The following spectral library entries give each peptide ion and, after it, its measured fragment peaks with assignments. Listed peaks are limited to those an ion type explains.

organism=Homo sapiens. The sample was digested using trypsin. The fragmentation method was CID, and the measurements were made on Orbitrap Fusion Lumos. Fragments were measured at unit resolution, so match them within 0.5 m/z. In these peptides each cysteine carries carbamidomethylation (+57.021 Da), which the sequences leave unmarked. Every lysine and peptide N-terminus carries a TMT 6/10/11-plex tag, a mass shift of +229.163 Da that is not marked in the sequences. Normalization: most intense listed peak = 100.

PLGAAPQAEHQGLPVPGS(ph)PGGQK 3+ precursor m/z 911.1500
[
376.28=14% "y1"
561.25=5% "y3"
621.39=4% "b5-H2O"
639.40=13% "b5"
665.30=21% "b11^2+"
693.97=35% "b12^2+"
715.36=35% "y5"
716.32=4% "y5 M+1"
736.42=39% "b6"
741.85=11% "b13-NH3^2+ or b13-H2O^2+"
750.48=100% "b13^2+"
784.33=6% "y6-H3PO4"
798.71=11% "b14^2+"
834.44=18% "y14^2+"
839.55=13% "b15-H2O^2+"
848.51=85% "b15^2+"
849.96=4% "y15-H3PO4^2+"
864.63=5% "b7"
897.50=11% "b16^2+"
938.52=34% "y8-H3PO4"
960.20=41% "b18-H3PO4^2+"
1018.42=5% "y8-H2O"
1036.46=33% "y8"
1064.52=11% "b9"
1134.55=36% "y10-H3PO4"
1232.61=22% "y10"
1304.70=4% "y12-H3PO4"
1499.83=6% "b13"
]
Confidence in the match: 99%